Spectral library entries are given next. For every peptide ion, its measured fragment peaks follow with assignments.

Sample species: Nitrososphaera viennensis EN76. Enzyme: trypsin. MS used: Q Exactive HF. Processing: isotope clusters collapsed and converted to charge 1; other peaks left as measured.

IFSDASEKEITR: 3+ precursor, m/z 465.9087
110.072 (11);
120.081 (83) [imm(F)];
129.102 (877);
130.099 (13);
136.076 (24);
147.113 (13);
158.093 (11) [y1-NH3];
174.055 (16);
175.119 (75) [y1];
183.149 (21);
203.066 (18);
207.113 (13);
210.462 (13);
211.144 (19);
215.139 (10);
228.171 (93);
233.165 (45) [a2];
270.180 (46);
274.103 (14);
323.244 (12);
341.255 (32);
359.240 (119);
363.024 (11);
389.251 (14) [y3];
415.740 (133);
433.085 (11);
474.267 (138);
518.292 (26) [y4];
559.280 (17) [y10-H2O(2+)];
589.294 (261);
632.812 (20) [y11-H2O(2+)];
646.388 (36) [y5];
689.381 (11);
702.378 (1000);
712.358 (13);
762.353 (36);
775.430 (30) [y6];
813.446 (90);
830.474 (70);
831.475 (234);
862.462 (70) [y7];
930.542 (125);
933.499 (67) [y8];
1048.527 (70) [y9];
1135.559 (148) [y10];
1282.627 (119) [y11]
P(correct): 99%